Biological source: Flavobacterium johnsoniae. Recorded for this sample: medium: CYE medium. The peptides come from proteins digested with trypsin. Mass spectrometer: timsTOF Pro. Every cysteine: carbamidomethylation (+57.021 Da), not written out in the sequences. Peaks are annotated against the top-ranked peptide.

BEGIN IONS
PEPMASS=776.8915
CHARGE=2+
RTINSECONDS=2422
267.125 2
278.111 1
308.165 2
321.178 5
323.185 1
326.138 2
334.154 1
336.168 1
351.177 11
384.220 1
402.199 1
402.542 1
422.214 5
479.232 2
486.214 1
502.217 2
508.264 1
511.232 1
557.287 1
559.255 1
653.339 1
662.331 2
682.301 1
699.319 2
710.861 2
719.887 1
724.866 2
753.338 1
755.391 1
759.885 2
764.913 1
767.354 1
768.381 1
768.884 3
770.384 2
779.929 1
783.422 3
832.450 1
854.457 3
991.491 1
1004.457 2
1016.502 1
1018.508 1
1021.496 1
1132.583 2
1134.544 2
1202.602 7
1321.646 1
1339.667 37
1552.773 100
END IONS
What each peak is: int GGY (278.111), y3 (321.178), a3 (323.185), b3-NH3 (334.154), b3 (351.177), b4 (422.214), b5 (479.232), b10-NH3^2+ (502.217), b7 (699.319), y14-H2O^2+ (710.861), precursor-NH3^2+ (768.381), y7 (783.422), y8 (854.457), y12 (1202.602), y13-H2O (1321.646), y13 (1339.667), precursor (1552.773)
Putative peptide: NVHAGGYASYLVSSK
Reliability: 0.99
Backbone bonds with an ion: 7 of 14
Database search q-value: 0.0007
Source protein: Outer membrane protein beta-barrel domain-containing protein (Fjoh_2314, A5FHH3)
Position in protein: 121-135
Organism: Flavobacterium johnsoniae
Termini: one end was not made by the enzyme
Residues whose order the peaks leave open: N1-V2, G6-Y7, S9-V12, S13-K15